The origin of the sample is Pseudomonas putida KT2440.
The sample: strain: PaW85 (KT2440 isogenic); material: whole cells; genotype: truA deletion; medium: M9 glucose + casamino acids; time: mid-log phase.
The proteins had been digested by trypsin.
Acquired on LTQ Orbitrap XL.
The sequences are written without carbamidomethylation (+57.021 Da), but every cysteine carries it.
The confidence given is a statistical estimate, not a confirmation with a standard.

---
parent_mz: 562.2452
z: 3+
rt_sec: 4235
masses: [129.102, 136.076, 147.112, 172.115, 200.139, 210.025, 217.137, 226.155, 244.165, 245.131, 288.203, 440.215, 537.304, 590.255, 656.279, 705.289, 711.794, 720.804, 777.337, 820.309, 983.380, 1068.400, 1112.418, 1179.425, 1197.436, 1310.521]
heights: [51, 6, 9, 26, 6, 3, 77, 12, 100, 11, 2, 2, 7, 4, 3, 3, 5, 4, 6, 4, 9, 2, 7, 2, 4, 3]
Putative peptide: MLEAKEYDDACDPK
How sure: very high, 99%
Could also be: none close
Monoisotopic mass: 1683.7120 Da; Error: +1.0 ppm; Bonds covered: 10 of 13; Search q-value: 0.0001; From protein: Branched-chain amino acids ABC transporter-periplasmic leucine binding subunit (livK, Q88NR4); Protein's organism: Pseudomonas putida; Precursor neutral mass: 1683.714 Da
Ions assigned:
129.102  y1-H2O
136.076  immonium Y
147.112  y1
200.139  internal AK
217.137  a2
226.155  y2-H2O
244.165  y2
245.131  b2
590.255  y5
656.279  y11++
705.289  y6
711.794  y12-H2O++
720.804  y12++
777.337  y13++
820.309  y7
983.380  y8
1112.418  y9